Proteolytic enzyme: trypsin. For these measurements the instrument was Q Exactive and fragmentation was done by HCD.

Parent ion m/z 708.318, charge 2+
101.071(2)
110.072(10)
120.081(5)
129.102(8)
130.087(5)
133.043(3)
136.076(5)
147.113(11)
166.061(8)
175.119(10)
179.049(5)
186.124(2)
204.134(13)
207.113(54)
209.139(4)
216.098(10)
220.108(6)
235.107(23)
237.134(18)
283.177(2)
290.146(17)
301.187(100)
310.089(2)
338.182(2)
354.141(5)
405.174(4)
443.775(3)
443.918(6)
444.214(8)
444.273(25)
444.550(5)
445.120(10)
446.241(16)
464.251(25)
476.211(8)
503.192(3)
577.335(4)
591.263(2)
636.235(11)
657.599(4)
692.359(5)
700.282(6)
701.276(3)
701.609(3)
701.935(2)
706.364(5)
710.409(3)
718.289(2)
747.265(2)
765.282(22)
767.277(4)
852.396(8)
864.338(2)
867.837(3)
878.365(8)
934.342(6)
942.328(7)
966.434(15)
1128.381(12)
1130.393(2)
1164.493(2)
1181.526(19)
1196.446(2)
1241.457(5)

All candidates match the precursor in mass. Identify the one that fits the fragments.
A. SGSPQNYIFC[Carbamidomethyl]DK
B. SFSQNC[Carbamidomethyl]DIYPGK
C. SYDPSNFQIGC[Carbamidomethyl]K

Candidate B.

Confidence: 99%
Fragment ions: 101.071 [immonium Q], 120.081 [immonium F], 129.102 [y1-H2O], 130.087 [y1-NH3], 133.043 [immonium C(cam)], 136.076 [immonium Y], 147.113 [y1], 186.124 [y2-H2O], 204.134 [y2], 207.113 [a2], 216.098 [internal-SQ], 235.107 [b2], 283.177 [y3-H2O], 301.187 [y3], 446.241 [y4-H2O], 464.251 [y4], 503.192 [internal-NC[Carbamidomethyl]DI], 577.335 [y5], 591.263 [y10++], 692.359 [y6], 852.396 [y7], 966.434 [y8], 1164.493 [y10-NH3], 1181.526 [y10]